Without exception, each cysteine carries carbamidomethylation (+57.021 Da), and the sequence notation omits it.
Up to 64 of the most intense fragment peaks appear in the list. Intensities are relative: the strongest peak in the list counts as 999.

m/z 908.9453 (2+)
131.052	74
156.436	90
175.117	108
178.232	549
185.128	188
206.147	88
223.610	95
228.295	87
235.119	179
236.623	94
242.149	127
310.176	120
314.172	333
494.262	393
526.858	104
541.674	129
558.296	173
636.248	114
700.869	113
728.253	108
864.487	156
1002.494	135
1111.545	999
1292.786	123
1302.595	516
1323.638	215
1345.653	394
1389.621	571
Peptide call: AAVETPHPGVSYNPSYK - 90%
Modified residues: none
Molecular formula: C82H121N21O26
Mass error: -1.7 ppm
Intensity explained: 35%
Bonds covered: 5 of 16
Species: Trichoplusia ni
Measured neutral mass: 1815.876 Da
Order not shown by the fragments: A1-V3, E4-T5, P6-H7, P8-N13, P14-S15, Y16-K17
Assignments:
131.052	74 = ?
156.436	90 = ?
175.117	108 = ?
178.232	549 = ?
185.128	188 = ?
206.147	88 = ?
223.610	95 = ?
228.295	87 = ?
235.119	179 = ?
236.623	94 = ?
242.149	127 = b3
310.176	120 = y2
314.172	333 = ?
494.262	393 = y4
526.858	104 = ?
541.674	129 = ?
558.296	173 = ?
636.248	114 = ?
700.869	113 = ?
728.253	108 = ?
864.487	156 = ?
1002.494	135 = ?
1111.545	999 = y10
1292.786	123 = ?
1302.595	516 = ?
1323.638	215 = b13
1345.653	394 = y12
1389.621	571 = ?

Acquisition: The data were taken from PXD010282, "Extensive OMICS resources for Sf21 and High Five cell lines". The study covers Spodoptera frugiperda and Trichoplusia ni. Experimental condition: strain: High Five; material: cells; extract: tryptic peptides, high pH reversed-phase prefractionated; method: MaxQuant Andromeda peak list, HCD FTMS. Protein cleavage by trypsin. These are deconvoluted peaks, so an ion of higher charge, the precursor included, can appear at its 1+ m/z.